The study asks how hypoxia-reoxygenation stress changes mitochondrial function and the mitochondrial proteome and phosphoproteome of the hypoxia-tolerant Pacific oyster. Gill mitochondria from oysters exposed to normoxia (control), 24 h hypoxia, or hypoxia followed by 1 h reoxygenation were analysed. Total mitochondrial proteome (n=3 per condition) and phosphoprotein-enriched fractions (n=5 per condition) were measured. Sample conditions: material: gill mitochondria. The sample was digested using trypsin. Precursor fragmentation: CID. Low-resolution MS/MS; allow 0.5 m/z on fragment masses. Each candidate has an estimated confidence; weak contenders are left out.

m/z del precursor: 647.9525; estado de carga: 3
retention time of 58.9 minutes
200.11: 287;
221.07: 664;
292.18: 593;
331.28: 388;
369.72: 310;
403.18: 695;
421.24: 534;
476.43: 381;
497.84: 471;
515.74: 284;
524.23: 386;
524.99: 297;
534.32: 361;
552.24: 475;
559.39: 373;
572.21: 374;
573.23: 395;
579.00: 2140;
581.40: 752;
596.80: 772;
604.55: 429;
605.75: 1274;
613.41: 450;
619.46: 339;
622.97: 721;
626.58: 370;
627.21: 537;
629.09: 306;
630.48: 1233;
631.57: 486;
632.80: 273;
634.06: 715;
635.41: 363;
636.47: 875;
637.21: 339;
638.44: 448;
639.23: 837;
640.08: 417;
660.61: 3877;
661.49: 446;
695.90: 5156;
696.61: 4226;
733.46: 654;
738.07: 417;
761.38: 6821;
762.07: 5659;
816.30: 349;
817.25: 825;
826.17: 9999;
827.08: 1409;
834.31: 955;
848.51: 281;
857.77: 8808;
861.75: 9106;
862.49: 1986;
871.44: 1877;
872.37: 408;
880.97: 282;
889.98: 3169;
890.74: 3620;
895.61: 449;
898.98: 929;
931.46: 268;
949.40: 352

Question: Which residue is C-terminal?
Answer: Arginine (R).

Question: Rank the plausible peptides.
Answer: YGAEMAYGFVDYEDRR
Assignment confidence: secure

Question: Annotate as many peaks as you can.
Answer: 221.07 is b2 | 292.18 is b3 | 331.28 is y2 | 403.18 is b4-H2O | 421.24 is b4 | 552.24 is b5 | 579.00 is y9^2 | 660.61 is y10^2 | 695.90 is y11^2 | 761.38 is y12^2 | 817.25 is y13-H2O^2 or y13-NH3^2 | 826.17 is y13^2 | 861.75 is y14^2 | 889.98 is y15^2

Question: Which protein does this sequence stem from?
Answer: Splicing factor, arginine/serine-rich 6 (CGI_10003051, K1PDF8), residues 40 to 55.

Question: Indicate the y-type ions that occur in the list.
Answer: y2, y9, y10, y11, y12, y13, y14 and y15.